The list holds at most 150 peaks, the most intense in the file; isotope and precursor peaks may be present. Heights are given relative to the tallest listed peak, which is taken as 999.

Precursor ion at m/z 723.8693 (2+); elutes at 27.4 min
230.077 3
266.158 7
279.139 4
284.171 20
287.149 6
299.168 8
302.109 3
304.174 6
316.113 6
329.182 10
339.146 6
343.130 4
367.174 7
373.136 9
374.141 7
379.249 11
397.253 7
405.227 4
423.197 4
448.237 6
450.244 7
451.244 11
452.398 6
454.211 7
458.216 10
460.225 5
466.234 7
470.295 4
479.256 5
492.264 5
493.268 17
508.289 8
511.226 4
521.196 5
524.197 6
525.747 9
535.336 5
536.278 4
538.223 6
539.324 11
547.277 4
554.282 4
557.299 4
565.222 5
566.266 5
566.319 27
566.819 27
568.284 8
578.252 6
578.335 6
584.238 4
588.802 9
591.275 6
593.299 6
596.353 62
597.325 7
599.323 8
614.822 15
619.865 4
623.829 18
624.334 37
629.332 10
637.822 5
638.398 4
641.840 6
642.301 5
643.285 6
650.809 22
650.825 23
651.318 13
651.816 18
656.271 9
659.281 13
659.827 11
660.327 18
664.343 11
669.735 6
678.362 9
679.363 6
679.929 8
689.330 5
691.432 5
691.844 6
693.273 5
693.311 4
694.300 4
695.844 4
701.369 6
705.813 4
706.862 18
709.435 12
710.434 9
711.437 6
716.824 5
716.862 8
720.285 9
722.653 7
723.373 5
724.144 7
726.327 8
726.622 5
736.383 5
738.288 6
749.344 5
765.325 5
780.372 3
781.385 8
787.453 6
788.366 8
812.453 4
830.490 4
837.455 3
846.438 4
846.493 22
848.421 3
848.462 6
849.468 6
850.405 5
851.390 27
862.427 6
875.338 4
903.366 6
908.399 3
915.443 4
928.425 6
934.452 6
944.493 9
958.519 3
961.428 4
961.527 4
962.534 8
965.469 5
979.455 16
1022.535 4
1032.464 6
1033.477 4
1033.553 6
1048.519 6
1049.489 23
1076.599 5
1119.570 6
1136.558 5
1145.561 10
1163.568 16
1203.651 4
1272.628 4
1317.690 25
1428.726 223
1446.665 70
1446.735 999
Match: EADGLDHLGAAIHK, probability 0.99
Molecular formula: C62H99N19O21
Error: -1.6 ppm
Matched intensity: 56%
Cleavages seen: 13 of 13
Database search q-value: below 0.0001
Protein match: Short chain dehydrogenase (CCNA_01728, A0A0H3C836)
Protein's organism: Caulobacter vibrioides
Identified fragments: {"284.171": "y2", "397.253": "y3", "539.324": "y5", "596.353": "y6", "709.435": "y7", "846.493": "y8", "961.527": "y9", "566.319": "y11^2+", "623.829": "y12^2+", "1317.690": "y13", "316.113": "b3", "373.136": "b4", "851.390": "b8", "908.399": "b9", "979.455": "b10", "525.747": "b11^2+", "1163.568": "b12", "650.825": "b13^2+", "944.493": "y9-17", "614.822": "y12-18^2+", "720.285": "b7-18", "961.428": "b10-18", "1032.464": "b11-18", "1145.561": "b12-18", "1446.735": "precursor", "566.819": "y11^2+ isotope", "710.434": "y7 isotope", "711.437": "y7 2nd isotope"}

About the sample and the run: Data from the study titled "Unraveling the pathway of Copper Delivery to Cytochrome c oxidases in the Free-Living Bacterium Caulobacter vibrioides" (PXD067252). Source species: Caulobacter vibrioides NA1000. Conditions of this sample: strain: NA1000; material: whole cells. enzyme=trypsin. Data acquired on timsTOF Pro.